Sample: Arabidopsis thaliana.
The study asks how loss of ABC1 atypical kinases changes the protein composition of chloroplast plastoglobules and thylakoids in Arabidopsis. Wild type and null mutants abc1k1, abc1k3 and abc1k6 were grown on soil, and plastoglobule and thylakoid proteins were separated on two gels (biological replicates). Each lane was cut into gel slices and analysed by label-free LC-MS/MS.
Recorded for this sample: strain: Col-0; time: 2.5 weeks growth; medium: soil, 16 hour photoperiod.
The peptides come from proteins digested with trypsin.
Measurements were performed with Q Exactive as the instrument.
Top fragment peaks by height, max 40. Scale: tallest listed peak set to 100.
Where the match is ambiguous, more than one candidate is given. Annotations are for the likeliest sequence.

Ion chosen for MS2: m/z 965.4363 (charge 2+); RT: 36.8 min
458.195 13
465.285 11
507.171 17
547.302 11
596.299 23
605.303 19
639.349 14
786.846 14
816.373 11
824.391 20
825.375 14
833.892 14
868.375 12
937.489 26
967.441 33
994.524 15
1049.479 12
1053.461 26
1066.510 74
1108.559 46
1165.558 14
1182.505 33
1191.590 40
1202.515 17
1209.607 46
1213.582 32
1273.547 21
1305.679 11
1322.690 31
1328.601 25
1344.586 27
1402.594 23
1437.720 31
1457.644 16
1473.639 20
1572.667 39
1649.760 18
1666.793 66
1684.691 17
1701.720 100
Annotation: 868.375 = b8 | 967.441 = b9 | 1066.510 = b10 | 1213.582 = b11 | 1328.601 = b12 | 1457.644 = b13 | 1572.667 = b14 | 786.846 = b14^2+ | 1701.720 = b15 | 1049.479 = b10-NH3 | 1684.691 = b15-NH3 | 507.171 = internal FDED | 547.302 = internal PHNVV
Putative peptide: NNAGYPHNVVFDEDEIP [99%]
Mods: none; Elemental formula: C85H120N22O30; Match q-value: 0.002; From protein: Plastocyanin major isoform, chloroplastic (DRT112, P42699); Location: 99-115; Protein's organism: Arabidopsis thaliana; Termini: one end was not made by the enzyme; Order not fixed by the main ion series: N1-N8, I16-P17